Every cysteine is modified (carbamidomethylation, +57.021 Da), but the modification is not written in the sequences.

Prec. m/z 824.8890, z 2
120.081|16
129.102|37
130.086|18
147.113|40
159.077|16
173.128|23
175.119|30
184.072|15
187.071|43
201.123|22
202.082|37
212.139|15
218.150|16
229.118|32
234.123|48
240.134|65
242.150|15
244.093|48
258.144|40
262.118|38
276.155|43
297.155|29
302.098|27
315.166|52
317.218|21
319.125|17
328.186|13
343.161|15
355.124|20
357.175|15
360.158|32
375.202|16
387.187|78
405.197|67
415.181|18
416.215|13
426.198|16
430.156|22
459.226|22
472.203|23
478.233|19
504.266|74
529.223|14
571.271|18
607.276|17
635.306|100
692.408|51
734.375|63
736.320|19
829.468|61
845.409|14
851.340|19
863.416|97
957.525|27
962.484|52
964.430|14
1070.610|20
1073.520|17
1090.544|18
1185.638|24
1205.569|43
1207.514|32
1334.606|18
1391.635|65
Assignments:
y1 147.113
y2 276.155
y3 405.197
y4 504.266
y5 635.306
y6 734.375
y7 863.416
y8 962.484
y9 1090.544
y10 1205.569
y11 1334.606
y12 1391.635
b3 258.144
b4 315.166
y1-H2O 129.102
y1-NH3 130.086
y3-H2O 387.187
y7-H2O 845.409
y9-NH3 1073.520
b3-H2O 240.134
b4-H2O 297.155
b5-H2O 426.198
internal GE-CO 159.077
internal SI-CO 173.128
internal GE 187.071
internal SI 201.123
internal VE 229.118
internal N(+0.98)Q 244.093
internal GEN(+0.98) 302.098
internal VEV 328.186
internal N(+0.98)QV 343.161
internal QVE 357.175
internal EVM 360.158
internal IGEN(+0.98) 415.181
internal GEN(+0.98)Q 430.156
internal VEVM 459.226
internal EN(+0.98)QV 472.203
Sequence: GSIGEN(+0.98)QVEVMVEEK (0.98)
Formula: C68H113N17O28S | Monoisotopic mass: 1647.7662 Da | Error: -1.6 ppm | Organism: Homo sapiens | Observed mass: 1647.763 Da | Order taken from the database: G1-I3

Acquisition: This one is from Homo sapiens. The sample: clinical group: histologically normal; time: adult; material: urinary bladder; extract: basic reversed-phase peptide fractionation; method: basic reversed-phase fractionation, LTQ Orbitrap Elite; fraction: 14. The enzyme used for digestion was trypsin. MS/MS fragmentation: HCD.